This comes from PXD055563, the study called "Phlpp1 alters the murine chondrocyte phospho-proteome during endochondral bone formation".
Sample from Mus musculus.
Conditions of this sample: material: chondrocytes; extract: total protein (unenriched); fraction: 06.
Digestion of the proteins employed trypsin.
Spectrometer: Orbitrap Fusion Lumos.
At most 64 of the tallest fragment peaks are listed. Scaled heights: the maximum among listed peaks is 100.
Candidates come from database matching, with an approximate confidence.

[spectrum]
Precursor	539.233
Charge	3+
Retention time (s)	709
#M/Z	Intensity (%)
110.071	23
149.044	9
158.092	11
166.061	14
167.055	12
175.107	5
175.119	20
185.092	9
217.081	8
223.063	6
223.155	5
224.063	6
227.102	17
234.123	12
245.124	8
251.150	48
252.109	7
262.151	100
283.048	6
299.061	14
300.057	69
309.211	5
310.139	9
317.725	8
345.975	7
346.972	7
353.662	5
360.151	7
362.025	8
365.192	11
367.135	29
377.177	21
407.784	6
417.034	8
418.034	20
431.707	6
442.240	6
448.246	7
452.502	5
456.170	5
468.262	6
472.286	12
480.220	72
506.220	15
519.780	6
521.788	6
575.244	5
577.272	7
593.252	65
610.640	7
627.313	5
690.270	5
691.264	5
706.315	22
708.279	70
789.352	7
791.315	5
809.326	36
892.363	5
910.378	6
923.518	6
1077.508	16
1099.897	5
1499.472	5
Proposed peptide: IHNDPETTDSEDSR (99%)
Chemical formula: C63H98N20O30 | Monoisotopic mass: 1614.6758 Da | Share of listed intensity explained: 65% | Cleavages seen: 12 of 13 | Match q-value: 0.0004 | Protein: Lipopolysaccharide-responsive and beige-like anchor protein (Lrba, Q9ESE1) | Position in protein: 1160-1173 | Species: Mus musculus | Neutral mass: 1614.677 Da
Fragment matches: Imm-H = 110.071; y1-NH3 = 158.092; y1 = 175.119; int. TD = 217.081; a2 = 223.155; int. PE = 227.102; y2-NH3 = 245.124; b2 = 251.150; int. HN = 252.109; y2 = 262.151; b6++ = 353.662; y3-NH3 = 360.151; b3 = 365.192; int. HND = 367.135; y3 = 377.177; int. NDPE = 456.170; b4 = 480.220; y4 = 506.220; y5-H2O = 575.244; b5 = 577.272; y5 = 593.252; y6-H2O = 690.270; b6 = 706.315; y6 = 708.279; b7-H2O = 789.352; y7-H2O = 791.315; y7 = 809.326; y8-H2O = 892.363; y8 = 910.378